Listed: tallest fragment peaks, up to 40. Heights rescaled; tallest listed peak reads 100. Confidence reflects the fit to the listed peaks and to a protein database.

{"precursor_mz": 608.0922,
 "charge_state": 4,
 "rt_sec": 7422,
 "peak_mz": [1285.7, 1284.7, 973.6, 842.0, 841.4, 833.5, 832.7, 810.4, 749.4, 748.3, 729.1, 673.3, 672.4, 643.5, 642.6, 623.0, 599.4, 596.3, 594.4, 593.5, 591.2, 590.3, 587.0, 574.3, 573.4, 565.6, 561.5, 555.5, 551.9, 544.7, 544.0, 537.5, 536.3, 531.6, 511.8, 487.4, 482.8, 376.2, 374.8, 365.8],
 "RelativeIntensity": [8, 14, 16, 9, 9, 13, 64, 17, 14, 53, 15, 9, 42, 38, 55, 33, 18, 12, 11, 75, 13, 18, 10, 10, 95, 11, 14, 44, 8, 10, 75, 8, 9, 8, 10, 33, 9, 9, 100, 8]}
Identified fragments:
ion	m/z
y4++	374.8
y8++	573.4
b9++	593.5
b8++	544.0
b14-H2O++	832.7
b10++	642.6
y4	748.3
y10++	672.4
b7++	487.4
y9++	623.0
b6 or y12++	810.4
b7	973.6
y11++	729.1
b10	1284.7
y4 13C	749.4
b14++	841.4
y1	376.2
y2	536.3
b10 13C	1285.7
Candidate: (+229.16)-LEGIPAYIVVPQTAPDC(+57.02)K(+229.16) - very strong
Modifications: a TMT 6/10/11-plex tag on the N-terminus, carbamidomethylation on C17 and a TMT 6/10/11-plex tag on K18; Molecular formula: C105[13C]8H183N23[15N]2O31S; Calculated mass: 2428.3442 Da; Precursor error: -1.8 ppm; Matched intensity: 72%; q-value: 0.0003; Source protein: Serine racemase (SRR, Q9GZT4); Position in protein: 97-114; Species: Homo sapiens; Order not fixed by the main ion series: L1-Y7, P11-A14, P15-D16

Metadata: The sample originates from Homo sapiens. Experimental condition: fraction: 18. Proteins were proteolysed with trypsin. MS2 spectra: CID, acquired on Orbitrap Fusion Lumos. Low-resolution MS/MS; allow 0.5 m/z on fragment masses.